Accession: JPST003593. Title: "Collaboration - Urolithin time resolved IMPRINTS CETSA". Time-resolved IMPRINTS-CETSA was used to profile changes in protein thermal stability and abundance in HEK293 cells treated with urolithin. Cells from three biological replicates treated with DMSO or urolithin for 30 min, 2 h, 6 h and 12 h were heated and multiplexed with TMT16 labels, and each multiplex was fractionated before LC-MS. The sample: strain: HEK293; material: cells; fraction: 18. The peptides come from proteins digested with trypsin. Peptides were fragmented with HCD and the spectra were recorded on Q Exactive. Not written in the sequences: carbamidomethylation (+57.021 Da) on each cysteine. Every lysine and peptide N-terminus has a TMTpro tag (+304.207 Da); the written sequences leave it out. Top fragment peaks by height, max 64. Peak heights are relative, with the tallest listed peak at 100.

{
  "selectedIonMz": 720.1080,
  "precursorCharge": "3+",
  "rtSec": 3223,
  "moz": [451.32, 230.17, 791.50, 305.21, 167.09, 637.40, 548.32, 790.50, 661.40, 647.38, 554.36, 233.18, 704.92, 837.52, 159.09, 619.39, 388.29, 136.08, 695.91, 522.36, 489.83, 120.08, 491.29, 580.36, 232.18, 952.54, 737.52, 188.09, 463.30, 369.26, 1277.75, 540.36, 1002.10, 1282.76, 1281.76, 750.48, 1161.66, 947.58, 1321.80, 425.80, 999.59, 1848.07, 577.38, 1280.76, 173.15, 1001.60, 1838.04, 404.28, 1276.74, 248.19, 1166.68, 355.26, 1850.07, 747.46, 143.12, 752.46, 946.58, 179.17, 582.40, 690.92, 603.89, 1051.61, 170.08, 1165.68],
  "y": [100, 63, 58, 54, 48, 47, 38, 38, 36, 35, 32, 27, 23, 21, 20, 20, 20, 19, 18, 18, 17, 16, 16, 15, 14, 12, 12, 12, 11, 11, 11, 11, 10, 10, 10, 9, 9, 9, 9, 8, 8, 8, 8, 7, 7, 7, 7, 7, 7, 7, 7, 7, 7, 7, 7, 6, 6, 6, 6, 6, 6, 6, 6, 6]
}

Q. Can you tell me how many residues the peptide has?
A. Length: 10 residues.

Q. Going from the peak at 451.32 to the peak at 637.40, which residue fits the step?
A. The gap amounts to 186.08; the matching residue is tryptophan (W) at residue mass 186.08.

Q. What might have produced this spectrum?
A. KLQEVDSLWK [99%]

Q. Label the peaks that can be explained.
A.
ion	m/z
imm. W	159.09
intact tag	305.21
b1++	369.26
b2++	425.80
y1	451.32
b3++	489.83
b4++	554.36
b5++	603.89
y2-H2O	619.39
y2	637.40
b6++	661.40
b7-H2O++	695.91
b7++	704.92
b1	737.52
y3	750.48
b8-H2O++	752.46
y4	837.52
y5	952.54
y6	1051.61
b6	1321.80

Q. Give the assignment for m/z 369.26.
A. Ion b1++ is the peak at m/z 369.26: the first residue (K), charge 2+.

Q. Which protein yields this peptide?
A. Nucleolar protein 58 (NOP58, Q9Y2X3), residues 21 to 30.

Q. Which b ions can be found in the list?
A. b1, b2, b3, b4, b5, b6 and b7.

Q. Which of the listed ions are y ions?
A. y1, y2, y3, y4, y5 and y6.